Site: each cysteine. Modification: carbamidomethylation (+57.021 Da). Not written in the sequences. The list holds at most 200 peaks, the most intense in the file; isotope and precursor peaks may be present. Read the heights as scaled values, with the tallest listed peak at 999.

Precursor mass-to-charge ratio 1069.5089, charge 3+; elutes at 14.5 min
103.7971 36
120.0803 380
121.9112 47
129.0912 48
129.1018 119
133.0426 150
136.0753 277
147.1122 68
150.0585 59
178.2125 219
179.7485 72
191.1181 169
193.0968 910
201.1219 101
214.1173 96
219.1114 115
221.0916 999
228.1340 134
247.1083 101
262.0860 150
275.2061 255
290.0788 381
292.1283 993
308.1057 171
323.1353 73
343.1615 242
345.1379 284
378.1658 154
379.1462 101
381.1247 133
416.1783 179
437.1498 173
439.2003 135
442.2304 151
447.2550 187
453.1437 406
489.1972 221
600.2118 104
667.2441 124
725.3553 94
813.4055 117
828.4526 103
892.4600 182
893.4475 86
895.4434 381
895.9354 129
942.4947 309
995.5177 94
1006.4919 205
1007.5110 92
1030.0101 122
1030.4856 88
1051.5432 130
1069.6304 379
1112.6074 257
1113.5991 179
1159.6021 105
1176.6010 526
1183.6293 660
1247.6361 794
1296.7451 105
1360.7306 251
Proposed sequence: GYAFCEYVDINVTDQAIAGLNGM[+15.9949]QLGDKK (probable)
Modifications: oxidation on M23
Calculated mass: 3205.5060 Da
Error: -0.4 ppm
Bond coverage: 12 of 28
What each peak is:
| m/z | ion |
|---|---|
| 120.0803 | immonium F |
| 129.1018 | y1-H2O |
| 133.0426 | immonium C(cam) |
| 136.0753 | immonium Y |
| 147.1122 | y1 |
| 191.1181 | internal AF-CO |
| 193.0968 | a2 |
| 201.1219 | internal VT |
| 214.1173 | internal NV |
| 219.1114 | internal AF |
| 221.0916 | b2 |
| 228.1340 | internal IN |
| 262.0860 | internal CE-CO |
| 275.2061 | y2 |
| 290.0788 | internal CE |
| 292.1283 | b3 |
| 308.1057 | internal FC |
| 343.1615 | internal DIN |
| 345.1379 | internal TDQ |
| 378.1658 | internal YVD |
| 416.1783 | internal TDQA |
| 437.1498 | internal FCE |
| 439.2003 | b4 |
| 442.2304 | internal VDIN |
| 447.2550 | y4 |
| 453.1437 | internal CEY |
| 600.2118 | internal FCEY |
| 828.4526 | y8-CH4SO |
| 892.4600 | y8 |
| 942.4947 | y9-CH4SO |
| 1006.4919 | y9 |
| 1051.5432 | y20 2+ |
| 1112.6074 | y11-CH4SO |
| 1176.6010 | y11 |
| 1247.6361 | y12 |
| 1360.7306 | y13 |

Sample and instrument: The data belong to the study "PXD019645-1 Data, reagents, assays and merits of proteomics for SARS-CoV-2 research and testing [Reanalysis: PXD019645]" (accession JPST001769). Enzyme: trypsin. The instrument in this experiment was Orbitrap Fusion Lumos.